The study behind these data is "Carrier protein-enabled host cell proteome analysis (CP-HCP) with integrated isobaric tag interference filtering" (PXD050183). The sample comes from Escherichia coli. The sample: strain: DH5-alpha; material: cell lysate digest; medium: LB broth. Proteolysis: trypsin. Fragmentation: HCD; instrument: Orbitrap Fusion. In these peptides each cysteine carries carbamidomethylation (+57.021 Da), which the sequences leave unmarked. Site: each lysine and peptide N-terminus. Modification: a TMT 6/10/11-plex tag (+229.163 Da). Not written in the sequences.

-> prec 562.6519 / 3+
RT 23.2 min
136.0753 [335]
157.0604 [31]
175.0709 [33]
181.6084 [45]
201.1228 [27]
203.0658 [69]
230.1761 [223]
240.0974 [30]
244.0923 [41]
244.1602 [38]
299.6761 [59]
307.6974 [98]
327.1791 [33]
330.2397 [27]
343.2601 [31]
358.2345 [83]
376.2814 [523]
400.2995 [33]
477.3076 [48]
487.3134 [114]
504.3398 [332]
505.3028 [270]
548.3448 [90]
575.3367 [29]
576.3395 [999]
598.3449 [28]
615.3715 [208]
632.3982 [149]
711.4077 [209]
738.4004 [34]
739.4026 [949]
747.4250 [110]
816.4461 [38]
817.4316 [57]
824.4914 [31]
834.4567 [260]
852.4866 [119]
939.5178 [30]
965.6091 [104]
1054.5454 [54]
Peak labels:
y1	376.2814
y2	504.3398
y3	632.3982
y4	747.4250
y5	834.4567
b2	358.2345
b3	505.3028
b4	576.3395
b5	739.4026
b6	852.4866
b7	939.5178
b8	1054.5454
y2-NH3	487.3134
y2-NH3^2+	244.1602
y3-NH3	615.3715
y5-H2O	816.4461
y5-NH3	817.4316
a2	330.2397
a3	477.3076
a4	548.3448
a5	711.4077
a6	824.4914
internal-SD-CO	175.0709
internal-IS	201.1228
internal-SD	203.0658
internal-DQ	244.0923
imm Y	136.0753
Top candidate: GAFAYISDQQK, confident
Theoretical neutral mass: 1684.9190 Da; Share of listed intensity explained: 87%; Backbone bonds with an ion: 9 of 10; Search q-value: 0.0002; Protein match: Outer-membrane lipoprotein LolB (lolB, P61321); Protein positions: 56-66; Protein's organism: Escherichia coli; Observed mass: 1684.934 Da